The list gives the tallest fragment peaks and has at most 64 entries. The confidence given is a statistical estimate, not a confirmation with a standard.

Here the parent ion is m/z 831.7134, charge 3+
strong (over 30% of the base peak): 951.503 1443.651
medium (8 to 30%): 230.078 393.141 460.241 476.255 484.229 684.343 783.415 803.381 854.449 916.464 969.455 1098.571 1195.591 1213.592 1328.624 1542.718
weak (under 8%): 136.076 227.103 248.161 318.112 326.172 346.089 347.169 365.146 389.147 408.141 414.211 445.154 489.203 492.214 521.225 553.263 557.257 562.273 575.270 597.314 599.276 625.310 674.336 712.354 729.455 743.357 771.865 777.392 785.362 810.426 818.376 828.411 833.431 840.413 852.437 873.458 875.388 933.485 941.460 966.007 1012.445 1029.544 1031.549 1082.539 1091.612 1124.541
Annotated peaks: 951.50: y9 | 1443.65: y13 | 1098.57: y10 | 684.34: y6 | 1542.72: y14 | 1328.62: y12 | 854.45: y8 | 1195.59: y11-H2O | 783.42: y7 | 484.23: y4 | 1213.59: y11 | 476.26: y9++ | 597.31: y5 | 933.49: y9-H2O | 318.11: b3 | 828.41: y15++ | 408.14: internal EDY | 771.87: y14++ | 521.23: internal IEDY | 347.17: y3 | 346.09: internal DDD | 136.08: Imm-Y | 489.20: internal DMIE
Top hit: ADMIEDYLVDDDFPAVSIHGDR
Conf.: very strong, 99%
Elemental formula: C108H161N27O39S
Theoretical neutral mass: 2492.1166 Da
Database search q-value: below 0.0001
From protein: RNA helicase (BN1205_067220, B9PMM2)
Position in protein: 524-545
Taxon: Toxoplasma gondii
Order not shown by the fragments: A1-M3, I4-Y7, G20-R22
Probably mixed in: DNYVPEVSALDQEIIEVDPDTK, 3+, precursor 830.41. Ions: 230.08: b2 | 248.16: y2 | 393.14: b3 | 460.24: y4 | 492.21: b4 | 575.27: y5 | 674.34: y6 | 803.38: y7 | 916.46: y8 | 1029.54: y9

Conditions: Species listed for the study: Homo sapiens and Toxoplasma gondii RH. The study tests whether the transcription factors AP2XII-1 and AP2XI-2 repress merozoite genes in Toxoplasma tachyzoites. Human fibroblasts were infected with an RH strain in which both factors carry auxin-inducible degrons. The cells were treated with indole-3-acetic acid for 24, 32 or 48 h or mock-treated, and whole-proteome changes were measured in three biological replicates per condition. Conditions of this sample: strain: RH AP2XII-1 mAID / AP2XI-2 mAID; material: infected human foreskin fibroblast cells; genotype: AP2XII-1 and AP2XI-2 conditional double knockdown (auxin-inducible degron); treatment: indole-3-acetic acid (AP2 depletion); time: 48 h; medium: DMEM with 10% fetal bovine serum. The proteins underwent trypsin digestion. Instrument | Q Exactive HF.